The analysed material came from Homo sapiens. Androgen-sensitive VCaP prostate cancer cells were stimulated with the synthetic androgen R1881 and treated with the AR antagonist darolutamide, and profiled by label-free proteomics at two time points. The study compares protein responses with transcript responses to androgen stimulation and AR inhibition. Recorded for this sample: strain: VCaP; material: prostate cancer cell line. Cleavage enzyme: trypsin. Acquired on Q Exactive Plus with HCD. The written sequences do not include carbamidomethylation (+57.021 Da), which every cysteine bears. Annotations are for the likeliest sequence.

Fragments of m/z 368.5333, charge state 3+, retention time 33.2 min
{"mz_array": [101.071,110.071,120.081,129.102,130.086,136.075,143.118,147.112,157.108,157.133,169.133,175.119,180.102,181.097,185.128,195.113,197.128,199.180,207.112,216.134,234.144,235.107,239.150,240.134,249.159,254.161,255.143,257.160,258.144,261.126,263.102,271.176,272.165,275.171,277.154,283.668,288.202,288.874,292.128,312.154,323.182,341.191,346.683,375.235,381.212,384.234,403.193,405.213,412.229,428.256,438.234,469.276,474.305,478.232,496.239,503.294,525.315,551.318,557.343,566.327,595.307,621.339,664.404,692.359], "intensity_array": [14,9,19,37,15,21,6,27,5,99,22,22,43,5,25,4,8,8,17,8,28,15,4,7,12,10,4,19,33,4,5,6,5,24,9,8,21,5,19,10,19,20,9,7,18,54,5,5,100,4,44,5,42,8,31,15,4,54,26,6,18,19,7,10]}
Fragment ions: 147.112 is y1, 234.144 is y2, 381.212 is y3, 496.239 is y4, 595.307 is y5, 692.359 is y6, 346.683 is y6^2+, 254.161 is b2, 341.191 is b3, 412.229 is b4, 255.143 is b5^2+, 129.102 is y1-H2O, 130.086 is y1-NH3, 216.134 is y2-H2O, 478.232 is y4-H2O, 323.182 is b3-H2O, 384.234 is a4, 312.154 is int. PVD, 120.081 is immonium F
ID: RPSAPVDFSK (0.99)
Precursor mass error: +0.9 ppm | Backbone bonds with an ion: 8 of 9 | Taxon: Homo sapiens | Residues whose order the peaks leave open: R1-P2